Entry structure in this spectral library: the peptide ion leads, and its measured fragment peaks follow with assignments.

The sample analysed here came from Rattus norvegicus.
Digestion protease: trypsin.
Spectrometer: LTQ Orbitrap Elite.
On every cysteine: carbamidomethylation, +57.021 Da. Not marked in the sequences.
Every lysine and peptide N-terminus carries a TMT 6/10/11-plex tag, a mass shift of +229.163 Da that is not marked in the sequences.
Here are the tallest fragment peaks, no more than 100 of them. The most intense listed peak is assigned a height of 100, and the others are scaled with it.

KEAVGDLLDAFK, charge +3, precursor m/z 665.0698
101.071 2
102.055 4 E immonium
102.104 2
110.071 6
120.081 9 F immonium
173.149 2
175.119 3
183.149 3
187.071 2 int(DA)
188.160 2
191.117 2
201.087 2 int(EA)
201.124 3 int(DL-CO)
228.134 3 int(AVG)
229.118 4 int(DL)
230.170 33 cleaved tag
280.221 3
329.239 3
343.256 3
344.743 4
358.739 12 b2++
376.276 24 y1
380.259 7
394.258 13 b3++
428.309 3
429.091 3
429.795 12
430.257 2
443.791 7 b4++
444.299 4
472.302 5 b5++
476.308 2
480.819 4
490.321 3
491.303 2
493.826 5
523.344 16 y2
529.316 7
529.816 100 b6++
561.358 2
562.342 2
572.362 2
572.867 3
585.865 4
586.357 22 b7++
587.432 3 b1
589.361 2
591.373 2
592.375 3
593.333 3
594.381 28 y3
623.375 2
628.909 2
642.899 6 b8++
643.409 3
659.408 3
692.426 3
700.413 26 b9++
709.409 28 y4
716.478 3 b2
720.415 10
735.933 6 b10++
762.446 3
787.517 2
789.430 2
799.466 4
822.491 11 y5
833.482 4
834.407 5
882.532 2
886.589 2
900.511 2
901.519 3
902.506 6
904.526 4
910.046 2
917.529 3
918.032 5
918.540 13
919.543 18
921.065 2
935.577 7 y6
936.594 4
947.549 5
1033.579 3 y7-NH3
1034.572 3
1044.556 2
1058.627 10 b6
1059.646 3
1107.624 5 y8
1108.651 3
1171.746 3
1206.717 2
1207.724 3
1245.742 2
1258.399 2
1284.815 2
1399.851 2
1683.008 2
1705.693 2
Confidence: confident

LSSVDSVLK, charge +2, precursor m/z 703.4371
101.071 8
102.055 6
110.071 7
120.081 8
158.092 5
173.150 5
175.119 18
175.156 4
176.160 4
183.148 3
186.153 5
188.159 5
215.140 2
216.098 6
230.170 100 cleaved tag
248.181 6
288.203 3
300.681 3
301.207 3
301.244 4
304.161 3
313.243 3
315.259 23 a1
329.238 2
330.270 4
343.254 27 b1
352.156 2
358.229 3
364.711 6
373.181 2
375.273 2
376.276 39 y1
390.210 8
400.230 7
402.291 2 a2
416.234 4
429.089 5
430.287 8 b2
447.313 6
462.326 2
471.313 3
473.329 5
487.271 8
489.360 19 y2
490.322 9
503.267 4
517.317 7 b3
518.347 3
554.325 3
572.358 3
574.307 3
586.337 3
588.430 4 y3
600.354 9
614.336 3
616.349 3
616.391 5 b4
644.397 2
645.400 3
657.412 3
670.392 12
671.404 6
675.353 4
675.461 19 y4
688.427 3
694.431 7 precursor-H2O++
728.412 10
731.414 25 b5
753.408 3
763.392 3
790.490 8 y5
794.408 2
799.454 4
800.449 5
817.461 3
818.448 9 b6
856.476 3
865.457 3
889.555 3 y6
914.465 8
917.517 13 b7
927.516 4
964.538 3
976.590 5 y7
1014.582 3
1030.601 9 b8
1048.614 3
1061.548 4
1062.547 5
1063.622 13 y8
1091.638 3
1123.538 2
1174.628 2
1176.708 6
1225.321 2
1246.669 6
1247.763 8
1248.761 13
1250.753 20
1393.984 3
Confidence: confident

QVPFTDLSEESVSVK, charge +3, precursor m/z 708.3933
101.071 5 Q immonium
102.091 3
110.072 12
112.076 4
115.087 3
120.081 9 F immonium
122.120 4
136.075 15
146.061 3
158.092 4
175.119 21
176.160 5
188.160 3
201.123 3
210.132 3
210.236 3
211.144 7
217.083 10
229.168 5
230.170 100 cleaved tag
235.228 3
241.082 4
255.146 5
273.212 4
288.204 5
298.140 5
301.208 14
301.244 16
315.259 32
329.239 47
343.254 62
358.229 12 b1
376.161 10
376.276 35 y1
386.258 4
399.188 5
414.328 9
422.259 4
428.308 5
429.089 9
429.304 6 a2
442.323 27
444.302 39
444.617 5
450.244 6
457.224 5
457.297 42 b2
458.280 12
461.203 9 int(PFTD)
474.249 15
475.344 16 y2
489.357 6
499.343 6
514.292 4
515.375 12
543.370 46
561.380 16
562.377 46 y3
587.324 11
618.312 17
661.444 5 y4
674.934 10
675.435 20
685.355 5
698.864 5
700.408 12
701.417 15 b4
748.479 13 y5
807.353 6
827.407 6
844.409 11
863.473 7
877.520 6 y6
899.475 4 b6-H2O
901.483 5
909.033 6
917.493 33 b6
956.450 9
957.452 9
1021.544 5
1030.475 4
1030.573 12 b7
1071.472 4
1072.274 5
1099.604 9 b8-H2O
1113.562 9
1255.609 8
1256.608 13
1259.587 14
1335.895 5
1699.177 5
Confidence: confident

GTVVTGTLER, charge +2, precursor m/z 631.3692
102.055 4 E immonium
110.071 3
112.087 9 R-NH3 immonium
115.087 4
116.070 7
158.092 15 y1-NH3
173.150 4
175.119 100 y1
176.159 5
186.153 3
188.160 9
215.139 5 int(TL)
229.167 3
230.170 75 cleaved tag
242.113 5 int(TGT-H2O)
243.134 7 int(LE)
245.124 3
254.149 3
259.196 4 a1
260.124 5 int(TGT)
269.124 11
273.212 4
287.135 12 y2-NH3
287.192 14 b1
301.207 4
304.161 6 y2
331.219 6
335.211 6
344.214 7
352.198 4
358.228 4
359.167 4
360.244 9 a2
363.721 8
369.721 4
370.228 3 b2-H2O
376.276 7
388.239 15 b2
400.219 8 y3-NH3
402.254 3
413.214 4
417.245 4 y3
423.250 5
429.087 4
443.317 3
445.766 5
446.244 6
459.312 8 a3
469.297 3 b3-H2O
470.787 4
471.313 5
482.308 7
487.308 31 b3
558.381 4 a4
572.359 3
575.316 4 y5
586.376 34 b4
599.856 4
600.352 4
608.855 3
609.356 23
622.365 13 precursor-H2O++
643.399 3
659.338 5 y6-NH3
660.377 4
673.409 4
676.363 11 y6
687.424 16 b5
691.377 3
703.576 3
731.414 7
744.446 19 b6
756.447 5
774.456 12
775.433 14 y7
777.384 9
778.385 9
792.422 4
801.464 6
817.496 8 a7
827.484 10 b7-H2O
830.480 7
845.493 30 b7
874.497 9 y8
914.551 3
958.580 6 b8
962.525 9
975.546 6 y9
1001.585 3
1032.566 16
1059.593 5
1060.571 5
1063.583 6
1086.586 6
1087.607 13
1089.591 7
1101.582 4
1102.572 6
1103.605 37
1104.605 74
Confidence: confident

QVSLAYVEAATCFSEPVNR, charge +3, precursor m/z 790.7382
102.054 9 E immonium
102.122 12
107.999 9
120.081 15 F immonium
132.340 9
133.043 13 C(cam) immonium
136.076 100 Y immonium
139.939 9
158.093 13 y1-NH3
175.119 31 y1
201.087 12 int(EA)
222.534 9
230.170 49 cleaved tag
255.109 14
263.140 13 int(YV)
270.108 9
272.135 14 y2-NH3
301.245 13
329.239 13
330.751 14
364.729 21
376.276 31
429.090 38
468.259 21 y4-NH3
473.329 33
485.282 51 y4
544.335 15 b3
560.314 21
615.361 46
657.420 26 b4
680.923 14
701.368 24 y6
728.452 97 b5
729.464 20
762.153 16
792.467 12
848.436 13 y7
849.555 12
851.423 13
890.518 13
891.517 68 b6
892.532 26
990.598 19 b7
1008.473 14 y8
1109.527 22 y9
1119.640 12 b8
1180.569 17 y10
1240.966 14
1379.492 13
Confidence: confident